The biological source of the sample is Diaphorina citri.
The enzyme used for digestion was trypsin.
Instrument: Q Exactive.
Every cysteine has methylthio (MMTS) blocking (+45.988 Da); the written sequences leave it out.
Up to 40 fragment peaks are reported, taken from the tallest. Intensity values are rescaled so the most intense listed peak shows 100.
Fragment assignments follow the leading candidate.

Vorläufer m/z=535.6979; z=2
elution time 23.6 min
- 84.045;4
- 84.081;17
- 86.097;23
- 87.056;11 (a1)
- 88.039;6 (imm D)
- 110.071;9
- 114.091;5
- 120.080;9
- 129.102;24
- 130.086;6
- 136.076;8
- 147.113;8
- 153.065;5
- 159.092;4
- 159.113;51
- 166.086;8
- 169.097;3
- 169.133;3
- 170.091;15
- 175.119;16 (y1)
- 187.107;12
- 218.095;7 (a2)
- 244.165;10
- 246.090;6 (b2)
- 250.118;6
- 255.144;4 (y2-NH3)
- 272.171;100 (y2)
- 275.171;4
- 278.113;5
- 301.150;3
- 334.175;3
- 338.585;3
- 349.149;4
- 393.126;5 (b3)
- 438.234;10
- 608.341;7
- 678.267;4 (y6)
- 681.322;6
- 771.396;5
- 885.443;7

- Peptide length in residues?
  Number of residues: 9.

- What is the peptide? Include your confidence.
  NMM[+15.9949]AACDPR (99%)

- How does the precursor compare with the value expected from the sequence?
  Calc. m/z 535.6979, error -0.1 ppm.

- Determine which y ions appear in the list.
  y1, y2 and y6.

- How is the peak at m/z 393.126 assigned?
  m/z 393.126 = b3; the first 3 residues (NMM), charge 1+.

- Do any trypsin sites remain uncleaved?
  The peptide contains none.